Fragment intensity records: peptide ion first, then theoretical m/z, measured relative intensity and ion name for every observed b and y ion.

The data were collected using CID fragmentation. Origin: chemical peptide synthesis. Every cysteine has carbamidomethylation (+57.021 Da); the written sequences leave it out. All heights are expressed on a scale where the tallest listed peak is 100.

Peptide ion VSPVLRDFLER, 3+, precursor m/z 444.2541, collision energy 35
175.119; 1 y1
187.108; 9 b2
209.126; 1 y3^2+
282.661; 1 y4^2+
284.160; 1 b3
304.162; 1 y2
326.711; 1 b6^2+
340.174; 1 y5^2+
384.224; 1 b7^2+
417.246; 1 y3
418.225; 1 y6^2+
457.758; 1 b8^2+
474.767; 2 y7^2+
496.313; 1 b5
514.300; 1 b9^2+
524.301; 2 y8^2+
564.314; 1 y4
572.827; 100 y9^2+
578.822; 1 b10^2+
616.343; 4 y10^2+
652.414; 1 b6
679.341; 1 y5
767.441; 1 b7

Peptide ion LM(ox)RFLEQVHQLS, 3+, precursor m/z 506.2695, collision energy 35
209.118; 1 b3^2+
219.134; 3 y2
261.127; 2 b2
282.652; 1 b4^2+
292.164; 1 y5^2+
339.194; 7 b5^2+
347.193; 6 y3
356.193; 2 y6^2+
403.715; 18 b6^2+
417.228; 2 b3
420.714; 2 y7^2+
467.744; 10 b7^2+
484.251; 9 y4
517.279; 12 b8^2+
550.790; 1 y9^2+
564.296; 3 b4
583.320; 11 y5
585.808; 20 b9^2+
628.841; 12 y10^2+
649.837; 45 b10^2+
677.380; 8 b5
702.359; 12 y11^2+
706.379; 100 b11^2+
711.378; 12 y6
806.423; 5 b6
840.421; 6 y7
934.482; 1 b7
953.505; 1 y8
1033.550; 2 b8
1100.573; 1 y9
1170.609; 1 b9
1298.667; 1 b10

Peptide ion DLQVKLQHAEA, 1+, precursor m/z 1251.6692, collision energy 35
357.177; 2 b3
427.194; 3 y4
456.245; 8 b4
555.252; 2 y5
584.340; 3 b5
668.336; 10 y6
697.424; 23 b6
796.431; 17 y7
825.483; 26 b7
895.500; 10 y8
962.542; 70 b8
1023.558; 3 y9
1033.579; 97 b9
1136.642; 40 y10
1162.621; 100 b10

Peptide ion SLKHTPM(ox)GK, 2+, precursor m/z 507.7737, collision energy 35
147.113; 3 y1
201.123; 7 b2
204.134; 5 y2
275.139; 4 y5^2+
284.166; 4 b5^2+
329.218; 21 b3
343.668; 18 y6^2+
351.170; 8 y3
406.210; 3 b7^2+
407.716; 45 y7^2+
434.721; 8 b8^2+
448.222; 83 y4
464.258; 8 y8^2+
466.277; 23 b4
549.270; 53 y5
567.325; 25 b5
664.378; 4 b6
686.329; 100 y6
811.413; 8 b7
814.424; 12 y7
868.435; 5 b8
927.508; 1 y8

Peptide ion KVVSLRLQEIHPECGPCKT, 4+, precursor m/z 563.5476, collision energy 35
164.123; 1 b3^2+
204.599; 1 y3^2+
228.171; 6 b2
228.490; 6 b6^3+
248.160; 7 y2
253.126; 1 y4^2+
264.181; 1 b5^2+
266.185; 1 b7^3+
281.636; 1 y5^2+
327.239; 3 b3
342.232; 3 b6^2+
361.652; 1 y6^2+
362.488; 2 y9^3+
389.580; 1 b10^3+
400.183; 1 y10^3+
408.191; 4 y3
426.173; 7 y7^2+
435.266; 10 b11^3+
443.197; 5 y11^3+
467.617; 3 b12^3+
505.244; 34 y4
510.631; 20 b13^3+
523.578; 11 y13^3+
527.324; 45 b9^2+
527.355; 45 b5
543.229; 19 y9^2+
562.265; 1 y5
575.612; 10 y14^3+
582.982; 20 b15^3+
583.866; 35 b10^2+
599.771; 40 y10^2+
613.306; 7 y15^3+
652.396; 100 b11^2+
664.292; 7 y11^2+
683.456; 6 b6
711.375; 40 b18^3+
722.296; 30 y6
728.321; 6 y12^2+
765.444; 11 b13^2+
784.863; 13 y13^2+
796.540; 4 b7
845.459; 9 b14^2+
851.339; 5 y7
873.970; 24 b15^2+
919.456; 1 y15^2+
922.496; 4 b16^2+
924.599; 16 b8
948.391; 46 y8
962.972; 4 y16^2+
1002.511; 25 b17^2+
1012.506; 1 y17^2+
1053.641; 2 b9
1066.559; 1 b18^2+
1085.450; 1 y9
1166.726; 4 b10
1198.534; 1 y10
1303.784; 1 b11
1327.577; 1 y11
1455.635; 1 y12
1529.880; 1 b13

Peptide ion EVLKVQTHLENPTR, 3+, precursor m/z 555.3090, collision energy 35
175.119; 8 y1
187.113; 4 y3^2+
229.118; 10 b2
244.135; 5 y4^2+
276.167; 9 y2
285.186; 7 b5^2+
342.202; 4 b3
349.216; 3 b6^2+
365.198; 8 y6^2+
373.219; 13 y3
433.728; 15 y7^2+
468.269; 33 b8^2+
470.297; 15 b4
484.251; 27 y8^2+
487.262; 31 y4
524.811; 21 b9^2+
569.366; 4 b5
589.332; 24 b10^2+
597.815; 79 y10^2+
616.305; 42 y5
646.354; 39 b11^2+
661.862; 59 y11^2+
694.880; 27 b12^2+
697.424; 6 b6
718.404; 100 y12^2+
729.389; 50 y6
745.404; 18 b13^2+
767.939; 12 y13^2+
798.472; 9 b7
866.448; 11 y7
935.531; 3 b8
967.496; 2 y8
1095.554; 1 y9

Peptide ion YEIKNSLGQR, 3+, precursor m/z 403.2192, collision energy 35
152.092; 1 y2^2+
175.119; 1 y1
180.603; 1 y3^2+
237.145; 2 y4^2+
267.650; 1 b4^2+
280.661; 1 y5^2+
293.113; 32 b2
303.178; 3 y2
337.683; 1 y6^2+
360.199; 68 y3
368.187; 4 b6^2+
406.197; 1 b3
424.729; 7 b7^2+
453.240; 1 b8^2+
458.272; 100 y8^2+
473.283; 4 y4
517.269; 1 b9^2+
522.793; 17 y9^2+
534.292; 1 b4
560.315; 2 y5
648.335; 1 b5
674.358; 4 y6
735.367; 6 b6
802.453; 1 y7
848.451; 1 b7
905.473; 1 b8

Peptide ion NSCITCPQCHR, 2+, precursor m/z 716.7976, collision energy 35
202.082; 2 b2
312.178; 11 y2
362.113; 14 b3
429.179; 1 y6^2+
472.209; 12 y3
475.197; 9 b4
479.703; 7 y7^2+
536.245; 10 y8^2+
576.245; 5 b5
600.267; 11 y4
616.260; 42 y9^2+
629.742; 23 b10^2+
659.776; 46 y10^2+
697.320; 100 y5
736.275; 13 b6
857.351; 70 y6
958.398; 96 y7
1071.482; 27 y8
1121.417; 6 b9
1231.513; 6 y9
1258.476; 12 b10

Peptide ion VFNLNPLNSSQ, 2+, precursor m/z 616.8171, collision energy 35
234.108; 2 y2
247.144; 1 b2
321.140; 4 y3
361.187; 4 b3
435.183; 9 y4
474.271; 8 b4
548.267; 2 y5
588.314; 72 b5
645.320; 100 y6
685.367; 1 b6
759.363; 12 y7
798.451; 12 b7
872.447; 1 y8
912.494; 8 b8
986.490; 1 y9
999.526; 3 b9
1086.558; 9 b10

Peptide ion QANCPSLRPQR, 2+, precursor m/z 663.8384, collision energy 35
200.103; 3 b2
303.178; 1 y2
314.146; 27 b3
335.211; 2 y5^2+
400.230; 100 y3
427.254; 24 y7^2+
464.227; 2 b8^2+
474.177; 9 b4
507.269; 32 y8^2+
556.331; 19 y4
564.291; 30 y9^2+
571.229; 4 b5
576.783; 27 b10^2+
599.809; 22 y10^2+
658.261; 1 b6
669.415; 2 y5
756.448; 2 y6
771.345; 4 b7
853.500; 21 y7
927.447; 47 b8
1013.531; 3 y8
1024.499; 2 b9
1127.574; 4 y9
1152.558; 55 b10
1198.611; 1 y10

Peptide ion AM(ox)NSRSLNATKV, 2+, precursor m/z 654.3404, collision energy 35
219.080; 1 b2
246.181; 13 y2
323.200; 1 y6^2+
332.148; 1 b6^2+
333.123; 1 b3
347.229; 9 y3
418.266; 6 y4
420.155; 1 b4
445.711; 3 b8^2+
481.230; 5 b9^2+
488.283; 1 y9^2+
531.753; 16 b10^2+
532.309; 16 y5
545.304; 6 y10^2+
576.256; 6 b5
595.801; 14 b11^2+
618.822; 2 y11^2+
645.393; 25 y6
663.288; 2 b6
732.425; 4 y7
776.372; 14 b7
888.526; 2 y8
890.415; 21 b8
961.452; 42 b9
975.558; 2 y9
1062.500; 100 b10
1089.601; 4 y10
1190.595; 1 b11

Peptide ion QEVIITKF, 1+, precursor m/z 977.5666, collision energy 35
294.181; 16 y2
357.177; 61 b3
395.229; 45 y3
470.261; 98 b4
508.313; 54 y4
583.345; 90 b5
621.397; 56 y5
684.393; 85 b6
720.465; 53 y6
812.488; 100 b7
849.508; 3 y7

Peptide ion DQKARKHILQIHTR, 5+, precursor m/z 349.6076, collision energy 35
138.413; 1 y3^3+
138.587; 1 y2^2+
175.119; 5 y1
176.108; 1 y4^3+
186.598; 1 b3^2+
200.447; 3 b5^3+
207.116; 7 y3^2+
222.116; 1 b4^2+
243.145; 3 b6^3+
263.658; 4 y4^2+
276.167; 41 y2
288.831; 23 b7^3+
339.870; 88 y8^3+
364.214; 33 b6^2+
364.221; 33 b9^3+
372.188; 100 b3
382.568; 5 y9^3+
406.907; 17 b10^3+
413.226; 31 y3
432.744; 26 b7^2+
434.602; 2 y10^3+
440.772; 32 y7^2+
443.225; 1 b4
444.602; 8 b11^3+
458.281; 12 y11^3+
489.286; 7 b8^2+
490.288; 4 b12^3+
500.979; 9 y12^3+
509.301; 9 y8^2+
526.310; 23 y4
543.666; 6 y13^3+
545.828; 2 b9^2+
573.349; 1 y9^2+
599.326; 1 b5
609.857; 4 b10^2+
651.399; 1 y10^2+
654.368; 7 y5
666.399; 1 b11^2+
727.421; 3 b6
734.928; 1 b12^2+
767.452; 1 y6
785.452; 1 b13^2+

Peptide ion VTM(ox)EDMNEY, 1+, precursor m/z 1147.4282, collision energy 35
348.159; 1 b3
425.167; 1 y3
477.201; 5 b4
556.207; 5 y4
592.228; 11 b5
671.234; 5 y5
723.269; 28 b6
800.277; 6 y6
837.312; 36 b7
947.312; 18 y7
966.354; 100 b8
1048.360; 5 y8